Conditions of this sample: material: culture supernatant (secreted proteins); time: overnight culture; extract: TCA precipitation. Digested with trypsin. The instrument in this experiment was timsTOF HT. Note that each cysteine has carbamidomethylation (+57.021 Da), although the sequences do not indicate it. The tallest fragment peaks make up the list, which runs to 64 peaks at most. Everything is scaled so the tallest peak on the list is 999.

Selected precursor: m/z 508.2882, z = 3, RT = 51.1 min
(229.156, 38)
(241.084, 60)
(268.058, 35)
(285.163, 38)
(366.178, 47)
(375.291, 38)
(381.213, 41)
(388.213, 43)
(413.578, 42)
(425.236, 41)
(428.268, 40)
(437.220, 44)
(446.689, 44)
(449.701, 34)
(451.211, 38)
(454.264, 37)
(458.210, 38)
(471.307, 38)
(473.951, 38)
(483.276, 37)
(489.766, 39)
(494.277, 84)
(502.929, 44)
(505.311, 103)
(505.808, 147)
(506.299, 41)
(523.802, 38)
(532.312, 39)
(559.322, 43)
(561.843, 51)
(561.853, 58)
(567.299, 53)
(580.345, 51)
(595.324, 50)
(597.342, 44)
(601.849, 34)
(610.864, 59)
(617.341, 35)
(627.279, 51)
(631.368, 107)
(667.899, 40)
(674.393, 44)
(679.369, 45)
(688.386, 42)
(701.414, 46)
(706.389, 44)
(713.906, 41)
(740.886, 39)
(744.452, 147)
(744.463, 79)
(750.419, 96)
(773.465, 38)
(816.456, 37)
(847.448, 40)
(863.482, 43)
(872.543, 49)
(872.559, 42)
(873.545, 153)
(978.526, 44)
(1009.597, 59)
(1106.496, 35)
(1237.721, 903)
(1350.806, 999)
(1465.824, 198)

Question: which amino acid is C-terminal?
Lysine, K.

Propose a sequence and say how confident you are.
GDIDLHKLEELLK (prob. 0.99)

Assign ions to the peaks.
{"366.178": "int DLH", "428.268": "y7-NH3 2+", "505.311": "y8 2+", "561.843": "y9 2+", "631.368": "y5", "744.452": "y6", "872.543": "y7", "1009.597": "y8", "1237.721": "y10", "1350.806": "y11", "1465.824": "y12"}

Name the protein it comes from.
cysteine desulfurase (D1631_14590, A0A3M7TK92), residues 125 to 137 (shared; other genes: 1).

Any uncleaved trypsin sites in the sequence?
1 (after K7).

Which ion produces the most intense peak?
m/z 1350.806 is labelled y11, which refers to the last 11 residues (IDLHKLEELLK), charge 1+.

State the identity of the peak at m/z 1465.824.
The m/z 1465.824 peak is y12, meaning the last 12 residues (DIDLHKLEELLK), charge 1+.